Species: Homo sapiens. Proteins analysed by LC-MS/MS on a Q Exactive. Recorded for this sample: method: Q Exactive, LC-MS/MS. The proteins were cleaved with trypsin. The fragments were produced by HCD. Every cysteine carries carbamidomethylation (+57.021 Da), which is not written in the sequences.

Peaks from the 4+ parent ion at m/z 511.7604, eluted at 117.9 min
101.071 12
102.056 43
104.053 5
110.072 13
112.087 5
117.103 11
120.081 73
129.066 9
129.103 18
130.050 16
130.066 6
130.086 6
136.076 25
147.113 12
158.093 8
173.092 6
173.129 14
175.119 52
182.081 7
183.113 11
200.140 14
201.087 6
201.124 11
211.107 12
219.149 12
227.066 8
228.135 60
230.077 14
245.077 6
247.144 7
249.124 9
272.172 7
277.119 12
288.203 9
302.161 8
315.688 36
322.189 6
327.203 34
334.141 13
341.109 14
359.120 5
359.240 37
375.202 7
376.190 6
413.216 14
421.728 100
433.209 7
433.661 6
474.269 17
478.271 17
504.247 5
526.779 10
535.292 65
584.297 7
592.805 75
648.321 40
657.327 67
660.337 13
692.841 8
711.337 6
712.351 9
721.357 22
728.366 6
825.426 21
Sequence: VQVFEGAEDNLPDRDALR [0.99]
Precursor mass error: +5.1 ppm; Organism: Homo sapiens; Measured neutral mass: 2043.012 Da; Residues the ladder does not order: V1-Q2, P12-D13, R14-D15
Fragment matches: 421.728 [y7^2]; 592.805 [y10^2]; 120.081 [F immonium]; 657.327 [y11^2]; 535.292 [y9^2]; 228.135 [b2]; 175.119 [y1]; 102.056 [E immonium]; 648.321 [y11-18^2]; 359.240 [y3]; 315.688 [y5^2]; 327.203 [b3]; 721.357 [y13^2]; 825.426 [y7-17]; 478.271 [y8^2]; 474.269 [b4]; 200.140 [a2]; 230.077 [int. DN]; 413.216 [y7-17^2]; 341.109 [int. EDN-18]; 660.337 [b6]; 334.141 [int. FEG]; 101.071 [Q immonium]; 219.149 [int. VF-28]; 211.107 [b2-17]; 277.119 [int. FE]; 526.779 [y9-17^2]; 129.066 [int. GA]; 712.351 [y13-18^2]; 249.124 [int. FE-28]; 288.203 [y2]; 158.093 [y1-17]; 227.066 [int. ED-18]; 692.841 [y12^2]; 375.202 [int. QVF]; 584.297 [y10-17^2]; 433.209 [int. VFEG]; 247.144 [int. VF]; 245.077 [int. ED]; 728.366 [y6-17]; 201.087 [int. AE]; 173.092 [int. AE-28]; 376.190 [int. VFE]; 359.120 [int. EDN]; 112.087 [R-17 immonium]; 504.247 [int. QVFE]